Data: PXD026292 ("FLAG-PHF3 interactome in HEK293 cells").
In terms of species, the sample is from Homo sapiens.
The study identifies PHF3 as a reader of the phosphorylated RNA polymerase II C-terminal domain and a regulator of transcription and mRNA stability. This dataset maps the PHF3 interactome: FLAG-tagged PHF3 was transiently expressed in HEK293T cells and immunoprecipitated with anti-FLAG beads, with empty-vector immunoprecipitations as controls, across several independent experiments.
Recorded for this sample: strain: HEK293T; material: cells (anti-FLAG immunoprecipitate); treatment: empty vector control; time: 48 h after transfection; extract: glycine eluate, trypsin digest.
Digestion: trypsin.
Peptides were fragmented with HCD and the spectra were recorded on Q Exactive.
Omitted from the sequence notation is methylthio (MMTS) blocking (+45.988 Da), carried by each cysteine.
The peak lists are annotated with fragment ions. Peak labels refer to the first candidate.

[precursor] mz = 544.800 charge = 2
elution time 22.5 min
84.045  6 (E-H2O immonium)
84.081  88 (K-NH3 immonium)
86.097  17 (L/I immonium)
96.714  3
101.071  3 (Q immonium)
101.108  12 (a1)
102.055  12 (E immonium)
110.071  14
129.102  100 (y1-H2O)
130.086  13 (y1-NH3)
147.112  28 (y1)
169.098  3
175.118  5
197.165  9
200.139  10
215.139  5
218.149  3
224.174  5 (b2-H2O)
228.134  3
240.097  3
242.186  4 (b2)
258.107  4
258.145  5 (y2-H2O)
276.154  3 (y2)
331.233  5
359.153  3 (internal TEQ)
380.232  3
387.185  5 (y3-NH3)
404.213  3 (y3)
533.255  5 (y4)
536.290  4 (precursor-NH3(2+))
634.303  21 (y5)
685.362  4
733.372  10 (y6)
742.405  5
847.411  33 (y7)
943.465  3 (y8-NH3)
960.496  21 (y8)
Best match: KLNVTEQEK (almost certain, 99%)
Calculated monoisotopic mass: 1087.5873 Da; Bond coverage: 8 of 8; From protein: Alpha-enolase (ENO1, P06733); Protein's organism: Homo sapiens; Precursor neutral mass: 1087.585 Da